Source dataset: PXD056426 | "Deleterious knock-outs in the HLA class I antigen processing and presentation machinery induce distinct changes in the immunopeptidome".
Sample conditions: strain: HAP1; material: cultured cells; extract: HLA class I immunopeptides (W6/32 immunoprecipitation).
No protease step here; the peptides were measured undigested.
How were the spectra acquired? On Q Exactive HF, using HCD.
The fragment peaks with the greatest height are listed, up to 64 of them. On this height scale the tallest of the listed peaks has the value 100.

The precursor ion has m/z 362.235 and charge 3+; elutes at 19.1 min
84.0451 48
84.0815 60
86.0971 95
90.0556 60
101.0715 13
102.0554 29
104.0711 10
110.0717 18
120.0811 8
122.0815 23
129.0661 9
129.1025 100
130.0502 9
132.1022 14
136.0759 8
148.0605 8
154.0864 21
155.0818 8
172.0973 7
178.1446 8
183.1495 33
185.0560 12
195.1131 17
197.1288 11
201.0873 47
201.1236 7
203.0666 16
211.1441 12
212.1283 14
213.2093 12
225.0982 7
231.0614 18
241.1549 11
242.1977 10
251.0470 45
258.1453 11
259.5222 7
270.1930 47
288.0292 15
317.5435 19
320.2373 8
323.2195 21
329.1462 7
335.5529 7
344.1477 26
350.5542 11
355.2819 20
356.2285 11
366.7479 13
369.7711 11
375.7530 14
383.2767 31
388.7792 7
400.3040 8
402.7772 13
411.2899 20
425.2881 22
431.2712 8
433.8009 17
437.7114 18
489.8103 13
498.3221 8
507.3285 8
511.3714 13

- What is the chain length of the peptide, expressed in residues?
  It has 9 residues.

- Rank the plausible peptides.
  RLIKKVQEA
ID confidence: 99%

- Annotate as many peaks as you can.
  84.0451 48 imm. E-H2O
84.0815 60 imm. K-NH3
86.0971 95 imm. L/I
90.0556 60 y1
101.0715 13 imm. Q
102.0554 29 imm. E
104.0711 10 unknown
110.0717 18 unknown
120.0811 8 unknown
122.0815 23 unknown
129.0661 9 unknown
129.1025 100 unknown
130.0502 9 unknown
132.1022 14 unknown
136.0759 8 unknown
148.0605 8 unknown
154.0864 21 unknown
155.0818 8 unknown
172.0973 7 unknown
178.1446 8 unknown
183.1495 33 unknown
185.0560 12 unknown
195.1131 17 unknown
197.1288 11 unknown
201.0873 47 y2-H2O
201.1236 7 unknown
203.0666 16 unknown
211.1441 12 unknown
212.1283 14 unknown
213.2093 12 unknown
225.0982 7 unknown
231.0614 18 unknown
241.1549 11 unknown
242.1977 10 a2
251.0470 45 unknown
258.1453 11 unknown
259.5222 7 unknown
270.1930 47 b2
288.0292 15 unknown
317.5435 19 unknown
320.2373 8 b5(2+)
323.2195 21 unknown
329.1462 7 y3-H2O
335.5529 7 unknown
344.1477 26 unknown
350.5542 11 unknown
355.2819 20 a3
356.2285 11 parent-H2O(3+)
366.7479 13 unknown
369.7711 11 b6(2+)
375.7530 14 unknown
383.2767 31 b3
388.7792 7 unknown
400.3040 8 unknown
402.7772 13 unknown
411.2899 20 unknown
425.2881 22 b7-NH3(2+)
431.2712 8 unknown
433.8009 17 b7(2+)
437.7114 18 unknown
489.8103 13 b8-NH3(2+)
498.3221 8 b8(2+)
507.3285 8 unknown
511.3714 13 b4

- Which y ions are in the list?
  y1.